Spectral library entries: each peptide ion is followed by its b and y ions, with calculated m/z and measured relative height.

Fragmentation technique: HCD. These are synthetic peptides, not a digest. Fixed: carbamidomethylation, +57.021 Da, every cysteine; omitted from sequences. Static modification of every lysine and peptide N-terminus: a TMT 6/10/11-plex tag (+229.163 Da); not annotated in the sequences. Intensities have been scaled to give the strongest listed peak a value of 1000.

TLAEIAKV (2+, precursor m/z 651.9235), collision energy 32
331.218:590 = b(1)
444.302:480 = b(2)
475.344:300 = y(2)
515.339:400 = b(3)
546.381:490 = y(3)
593.384:1000 = b(7)^2+
644.382:630 = b(4)
659.465:470 = y(4)
757.466:300 = b(5)
788.508:270 = y(5)
828.503:200 = b(6)
859.545:390 = y(6)
972.629:290 = y(7)

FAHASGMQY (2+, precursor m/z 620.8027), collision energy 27
182.081:60 = y(1)
310.140:180 = y(2)
328.690:100 = b(4)^2+
372.206:160 = b(5)^2+
377.239:30 = b(1)
400.716:1000 = b(6)^2+
448.276:100 = b(2)
466.237:380 = b(7)^2+
530.266:980 = b(8)^2+
585.335:300 = b(3)
656.271:20 = y(6)
656.372:300 = b(4)
743.404:180 = b(5)
800.425:290 = b(6)
931.466:610 = b(7)
1059.524:40 = b(8)

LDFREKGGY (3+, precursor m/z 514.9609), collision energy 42
182.081:100 = y(1)
239.103:30 = y(2)
343.254:170 = b(1)
381.229:20 = b(4)^2+
445.750:10 = b(5)^2+
458.281:1000 = b(2)
469.766:20 = y(6)^2+
543.301:590 = y(7)^2+
600.814:30 = y(8)^2+
605.350:70 = b(3)
653.382:90 = y(4)
782.425:80 = y(5)
890.493:30 = b(5)

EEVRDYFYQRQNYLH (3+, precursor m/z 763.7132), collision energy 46
156.077:1000 = y(1)
269.161:60 = y(2)
359.213:190 = b(1)
372.216:40 = b(4)^2+
429.730:120 = b(5)^2+
432.224:10 = y(3)
488.255:320 = b(2)
511.261:50 = b(6)^2+
584.795:80 = b(7)^2+
587.324:90 = b(3)
666.327:50 = b(8)^2+
716.344:30 = y(10)^2+
730.356:60 = b(9)^2+
808.407:30 = b(10)^2+
858.452:20 = b(5)
1168.584:20 = b(7)

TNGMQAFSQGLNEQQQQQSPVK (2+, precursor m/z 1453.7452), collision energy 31
331.218:70 = b(1)
376.276:480 = y(1)
445.261:90 = b(2)
502.282:80 = b(3)
572.397:1000 = y(3)
633.323:240 = b(4)
659.429:640 = y(4)
761.381:340 = b(5)
787.488:260 = y(5)
832.418:390 = b(6)
915.546:300 = y(6)
979.487:510 = b(7)
1043.605:320 = y(7)
1066.519:210 = b(8)
1171.663:240 = y(8)
1194.578:240 = b(9)
1251.599:150 = b(10)
1299.722:240 = y(9)
1364.683:280 = b(11)
1428.764:140 = y(10)
1478.726:130 = b(12)
1542.807:190 = y(11)
1607.769:200 = b(13)
1712.913:200 = y(13)

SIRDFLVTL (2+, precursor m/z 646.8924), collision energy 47
132.102:122 = y(1)
233.150:163 = y(2)
317.202:153 = b(1)
351.211:1000 = b(4)^2+
424.745:245 = b(5)^2+
430.286:163 = b(2)
481.287:122 = b(6)^2+
530.821:31 = b(7)^2+
586.387:41 = b(3)
701.414:102 = b(4)
848.483:71 = b(5)
863.499:10 = y(7)
961.567:71 = b(6)
976.583:20 = y(8)

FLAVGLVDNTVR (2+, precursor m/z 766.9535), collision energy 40
175.119:630 = y(1)
274.187:120 = y(2)
375.235:90 = y(3)
377.239:840 = b(1)
489.278:1000 = y(4)
490.323:530 = b(2)
561.360:710 = b(3)
604.305:70 = y(5)
660.428:270 = b(4)
703.373:50 = y(6)
717.450:650 = b(5)
816.457:30 = y(7)
830.534:310 = b(6)
873.479:220 = y(8)
929.602:70 = b(7)
972.547:140 = y(9)
1043.584:210 = y(10)
1044.629:170 = b(8)
1156.668:190 = y(11)
1158.672:40 = b(9)

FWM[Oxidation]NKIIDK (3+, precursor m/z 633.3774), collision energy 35
376.276:1000 = y(1)
377.239:470 = b(1)
491.303:300 = y(2)
537.868:160 = y(5)^2+
563.318:150 = b(2)
591.331:220 = b(5)^2+
594.889:200 = y(6)^2+
604.387:460 = y(3)
647.873:240 = b(6)^2+
668.407:100 = y(7)^2+
704.415:110 = b(7)^2+
710.353:30 = b(3)
717.471:200 = y(4)
761.447:220 = y(8)^2+
761.928:360 = b(8)^2+

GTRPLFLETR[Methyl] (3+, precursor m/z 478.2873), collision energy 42
189.135:590 = y(1)
272.674:180 = b(3)^2+
287.192:120 = b(1)
290.182:1000 = y(2)
321.200:20 = b(4)^2+
377.742:70 = b(5)^2+
388.239:190 = b(2)
419.225:210 = y(3)
445.261:20 = y(7)^2+
451.276:180 = b(6)^2+
507.819:120 = b(7)^2+
523.311:80 = y(8)^2+
532.309:310 = y(4)
544.340:20 = b(3)
572.340:200 = b(8)^2+
573.835:70 = y(9)^2+
622.864:30 = b(9)^2+
679.377:360 = y(5)
792.461:100 = y(6)
889.514:260 = y(7)
901.546:20 = b(6)

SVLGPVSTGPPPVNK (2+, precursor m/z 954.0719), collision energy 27
317.202:190 = b(1)
376.276:380 = y(1)
416.271:590 = b(2)
469.287:20 = y(7)^2+
490.319:310 = y(2)
529.355:1000 = b(3)
586.376:680 = b(4)
661.388:90 = y(11)^2+
683.429:30 = b(5)
686.440:140 = y(4)
689.898:120 = y(12)^2+
746.440:130 = y(13)^2+
782.497:460 = b(6)
783.493:370 = y(5)
795.974:50 = y(14)^2+
869.529:270 = b(7)
880.545:750 = y(6)
937.567:740 = y(7)
970.577:380 = b(8)
1027.599:500 = b(9)
1038.615:230 = y(8)
1124.651:60 = b(10)
1125.646:320 = y(9)
1321.768:230 = y(11)
1378.789:330 = y(12)
1417.825:50 = b(13)
1491.873:130 = y(13)
1531.868:50 = b(14)
1590.942:30 = y(14)

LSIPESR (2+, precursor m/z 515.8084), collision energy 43
175.119:410 = y(1)
262.151:1000 = y(2)
343.254:250 = b(1)
391.194:10 = y(3)
430.286:680 = b(2)
488.246:190 = y(4)
543.370:440 = b(3)
601.330:40 = y(5)
640.423:20 = b(4)
688.362:110 = y(6)
769.466:90 = b(5)

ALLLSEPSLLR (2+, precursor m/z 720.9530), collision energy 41
175.119:1000 = y(1)
288.203:160 = y(2)
301.207:910 = b(1)
401.287:60 = y(3)
414.291:830 = b(2)
488.319:20 = y(4)
527.375:760 = b(3)
585.372:980 = y(5)
640.460:460 = b(4)
714.414:50 = y(6)
727.492:330 = b(5)
801.446:220 = y(7)
856.534:440 = b(6)
914.531:240 = y(8)
953.587:30 = b(7)
1027.615:210 = y(9)
1040.619:110 = b(8)
1140.699:170 = y(10)
1153.703:20 = b(9)

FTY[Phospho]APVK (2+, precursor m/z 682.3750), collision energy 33
376.276:1000 = y(1)
377.239:700 = b(1)
475.344:40 = y(2)
478.286:250 = b(2)
494.259:30 = y(6)^2+
572.397:910 = y(3)
643.434:350 = y(4)
721.316:180 = b(3)
792.353:510 = b(4)
886.464:170 = y(5)
889.406:40 = b(5)
987.511:400 = y(6)
988.474:450 = b(6)

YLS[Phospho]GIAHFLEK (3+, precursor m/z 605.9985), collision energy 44
376.276:760 = y(1)
393.234:400 = b(1)
451.768:100 = y(5)^2+
505.318:800 = y(2)
506.318:290 = b(2)
526.262:20 = b(7)^2+
618.402:1000 = y(3)
730.337:20 = b(4)
765.471:770 = y(4)
843.422:30 = b(5)
902.530:80 = y(5)
914.459:30 = b(6)
973.567:30 = y(6)